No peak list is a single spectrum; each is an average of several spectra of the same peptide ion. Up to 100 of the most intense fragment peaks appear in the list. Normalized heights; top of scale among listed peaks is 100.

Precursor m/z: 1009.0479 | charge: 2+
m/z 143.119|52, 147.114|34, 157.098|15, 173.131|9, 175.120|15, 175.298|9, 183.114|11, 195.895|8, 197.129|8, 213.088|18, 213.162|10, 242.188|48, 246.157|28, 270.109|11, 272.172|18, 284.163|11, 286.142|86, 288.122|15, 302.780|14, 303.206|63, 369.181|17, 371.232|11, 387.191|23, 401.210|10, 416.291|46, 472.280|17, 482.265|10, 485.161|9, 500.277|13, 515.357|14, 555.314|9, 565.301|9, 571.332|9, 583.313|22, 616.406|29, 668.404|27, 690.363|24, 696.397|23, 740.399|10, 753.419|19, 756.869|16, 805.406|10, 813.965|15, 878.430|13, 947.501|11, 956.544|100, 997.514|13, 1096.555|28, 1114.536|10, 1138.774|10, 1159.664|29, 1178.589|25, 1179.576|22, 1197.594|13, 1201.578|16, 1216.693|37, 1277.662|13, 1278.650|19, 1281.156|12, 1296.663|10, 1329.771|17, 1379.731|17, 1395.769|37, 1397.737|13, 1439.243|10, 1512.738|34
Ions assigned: 147.114 y1, 303.206 y3, 416.291 y4, 515.357 y5, 616.406 y6, 1159.664 y11, 1216.693 y12, 1329.771 y13, 157.098 b2, 286.142 b3, 387.191 b4, 500.277 b5, 1201.578 b11, 571.332 y11-H2O++, 369.181 b4-H2O, 482.265 b5-H2O, 472.280 a5, 270.109 GET-H2O internal, 288.122 GET internal, 371.232 TVLG internal, 401.210 GETL internal
Suggested sequence: VGETLM(+57.02)IGDEVTVTVLGVK (very high)
Mods: carbamidomethylation on M6; Elemental formula: C88H153N21O30S; Calculated monoisotopic mass: 2016.0813 Da; Bonds covered: 13 of 18; Protein: Carbon storage regulator (csrA, P69913); Location: 8-26; Protein's organism: Escherichia coli; Stretches of unproven order: V1-G2, D9-V11, T12-V13, G17-V18

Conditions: Source organism: Escherichia coli. Fragment ions were generated by HCD.